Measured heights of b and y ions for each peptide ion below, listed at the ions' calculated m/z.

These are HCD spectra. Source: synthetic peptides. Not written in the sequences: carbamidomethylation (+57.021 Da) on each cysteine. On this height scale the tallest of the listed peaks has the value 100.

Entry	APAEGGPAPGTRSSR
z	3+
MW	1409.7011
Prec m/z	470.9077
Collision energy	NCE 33
│ MZ │ Height │ Annotation │
│ 169.097 │ 23 │ b2 │
│ 175.119 │ 2 │ y1 │
│ 240.134 │ 5 │ b3 │
│ 369.177 │ 2 │ b4 │
│ 380.707 │ 6 │ y7++ │
│ 464.752 │ 11 │ y9++ │
│ 493.262 │ 11 │ y10++ │
│ 521.773 │ 69 │ y11++ │
│ 586.294 │ 63 │ y12++ │
│ 621.813 │ 100 │ y13++ │
│ 670.339 │ 7 │ y14++ │
│ 760.406 │ 2 │ y7 │
$$$$

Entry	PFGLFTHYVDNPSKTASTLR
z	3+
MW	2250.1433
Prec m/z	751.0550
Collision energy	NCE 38
│ MZ │ Height │ Annotation │
│ 175.119 │ 50 │ y1 │
│ 245.128 │ 40 │ b2 │
│ 288.203 │ 10 │ y2 │
│ 302.150 │ 84 │ b3 │
│ 389.251 │ 6 │ y3 │
│ 400.708 │ 13 │ b7++ │
│ 415.234 │ 18 │ b4 │
│ 476.283 │ 25 │ y4 │
│ 480.777 │ 5 │ y9++ │
│ 547.320 │ 46 │ y5 │
│ 562.302 │ 4 │ b5 │
│ 648.367 │ 100 │ y6 │
│ 663.350 │ 5 │ b6 │
│ 726.378 │ 5 │ y13++ │
│ 776.462 │ 43 │ y7 │
│ 794.908 │ 12 │ y14++ │
│ 800.409 │ 14 │ b7 │
│ 863.495 │ 39 │ y8 │
│ 960.547 │ 69 │ y9 │
│ 963.472 │ 6 │ b8 │
│ 1062.541 │ 6 │ b9 │
│ 1074.590 │ 54 │ y10 │
│ 1177.568 │ 4 │ b10 │
│ 1189.617 │ 33 │ y11 │
│ 1288.686 │ 32 │ y12 │
│ 1451.749 │ 23 │ y13 │
$$$$

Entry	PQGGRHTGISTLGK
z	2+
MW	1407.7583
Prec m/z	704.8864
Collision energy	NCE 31
│ MZ │ Height │ Annotation │
│ 147.113 │ 29 │ y1 │
│ 204.134 │ 100 │ y2 │
│ 226.119 │ 43 │ b2 │
│ 317.218 │ 57 │ y3 │
│ 418.266 │ 29 │ y4 │
│ 452.741 │ 43 │ b9++ │
│ 496.263 │ 57 │ b5 │
│ 505.298 │ 57 │ y5 │
│ 546.781 │ 100 │ b11++ │
│ 592.331 │ 29 │ y12++ │
│ 603.323 │ 71 │ b12++ │
│ 631.834 │ 71 │ b13++ │
│ 633.322 │ 14 │ b6 │
│ 656.360 │ 43 │ y13++ │
│ 675.404 │ 29 │ y7 │
│ 904.475 │ 71 │ b9 │
│ 991.507 │ 14 │ b10 │
│ 1092.554 │ 29 │ b11 │
│ 1183.654 │ 43 │ y12 │
│ 1205.639 │ 43 │ b12 │
│ 1262.660 │ 14 │ b13 │
$$$$

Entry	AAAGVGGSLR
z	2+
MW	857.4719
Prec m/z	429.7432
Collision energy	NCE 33
│ MZ │ Height │ Annotation │
│ 143.081 │ 46 │ b2 │
│ 175.119 │ 12 │ y1 │
│ 214.119 │ 8 │ b3 │
│ 271.140 │ 14 │ b4 │
│ 288.203 │ 1 │ y2 │
│ 294.677 │ 3 │ y6++ │
│ 375.235 │ 2 │ y3 │
│ 432.257 │ 11 │ y4 │
│ 489.278 │ 100 │ y5 │
│ 588.346 │ 15 │ y6 │
│ 645.368 │ 46 │ y7 │
│ 716.405 │ 34 │ y8 │
│ 787.442 │ 2 │ y9 │
$$$$

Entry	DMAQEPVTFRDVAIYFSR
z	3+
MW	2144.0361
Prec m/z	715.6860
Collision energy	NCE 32
│ MZ │ Height │ Annotation │
│ 175.119 │ 6 │ y1 │
│ 247.075 │ 29 │ b2 │
│ 318.112 │ 9 │ b3 │
│ 409.219 │ 3 │ y3 │
│ 446.170 │ 2 │ b4 │
│ 563.804 │ 1 │ y9++ │
│ 572.283 │ 5 │ y4 │
│ 575.213 │ 3 │ b5 │
│ 637.338 │ 2 │ y10++ │
│ 685.367 │ 3 │ y5 │
│ 687.862 │ 7 │ y11++ │
│ 737.396 │ 3 │ y12++ │
│ 756.404 │ 4 │ y6 │
│ 785.922 │ 100 │ y13++ │
│ 850.444 │ 37 │ y14++ │
│ 855.472 │ 4 │ y7 │
│ 914.473 │ 30 │ y15++ │
│ 949.992 │ 40 │ y16++ │
│ 970.499 │ 2 │ y8 │
$$$$